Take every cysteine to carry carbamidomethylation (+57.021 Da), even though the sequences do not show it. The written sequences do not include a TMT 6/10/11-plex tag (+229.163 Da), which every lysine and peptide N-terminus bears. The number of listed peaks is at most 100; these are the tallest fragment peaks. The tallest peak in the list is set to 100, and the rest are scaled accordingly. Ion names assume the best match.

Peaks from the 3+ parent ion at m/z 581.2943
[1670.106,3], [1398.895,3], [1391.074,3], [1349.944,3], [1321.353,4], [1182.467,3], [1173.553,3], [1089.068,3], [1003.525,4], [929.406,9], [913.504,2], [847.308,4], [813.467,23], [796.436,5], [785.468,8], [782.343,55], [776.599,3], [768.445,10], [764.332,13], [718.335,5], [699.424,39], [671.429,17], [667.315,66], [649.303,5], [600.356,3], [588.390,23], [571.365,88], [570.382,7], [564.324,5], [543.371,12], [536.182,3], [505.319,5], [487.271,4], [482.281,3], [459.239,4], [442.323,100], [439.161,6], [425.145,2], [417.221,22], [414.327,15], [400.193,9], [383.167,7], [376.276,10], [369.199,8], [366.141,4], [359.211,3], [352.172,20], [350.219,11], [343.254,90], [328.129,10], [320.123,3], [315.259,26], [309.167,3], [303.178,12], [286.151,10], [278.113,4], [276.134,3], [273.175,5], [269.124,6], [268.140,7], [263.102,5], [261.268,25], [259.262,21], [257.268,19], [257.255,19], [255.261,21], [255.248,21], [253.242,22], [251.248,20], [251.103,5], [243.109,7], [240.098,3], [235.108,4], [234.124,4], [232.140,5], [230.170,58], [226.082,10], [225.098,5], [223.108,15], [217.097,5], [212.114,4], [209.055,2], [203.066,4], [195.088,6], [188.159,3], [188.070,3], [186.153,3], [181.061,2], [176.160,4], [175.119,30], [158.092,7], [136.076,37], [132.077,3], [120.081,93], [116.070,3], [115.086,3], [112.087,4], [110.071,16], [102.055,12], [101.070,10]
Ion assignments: 175.12 = y1; 303.18 = y2; 417.22 = y3; 667.32 = y5; 782.34 = y6; 929.41 = y7; 343.25 = b1; 442.32 = b2; 571.37 = b3; 699.42 = b4; 813.47 = b5; 158.09 = y1-NH3; 286.15 = y2-NH3; 400.19 = y3-NH3; 649.30 = y5-H2O; 764.33 = y6-H2O; 796.44 = b5-NH3; 315.26 = a1; 414.33 = a2; 543.37 = a3; 671.43 = a4; 785.47 = a5; 203.07 = DS internal; 223.11 = SY-CO internal; 235.11 = FD-CO internal; 243.11 = QN internal; 251.10 = SY internal; 263.10 = FD internal; 278.11 = YN internal; 101.07 = immonium Q; 102.06 = immonium E; 112.09 = immonium R-NH3; 120.08 = immonium F; 136.08 = immonium Y; 230.17 = tag ion
Best match: LVEQNFDSYNQR
Conf.: 99%
Other contenders: none in contention
Formula: C73[13C]4H117N20[15N]O25 | Calculated mass: 1740.8634 Da | Cleavages seen: 10 of 11 | Taxon: Mytilus galloprovincialis

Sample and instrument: Sample from Mytilus galloprovincialis. Sample conditions: material: oocytes; multiplexed conditions: seawater control, DMSO 1.5 M, ethylene glycol 1.5 M, each cryoprotectant with flash freezing or monitored slow freezing; fraction: 3. Protease: trypsin. Spectra from LTQ Orbitrap Elite.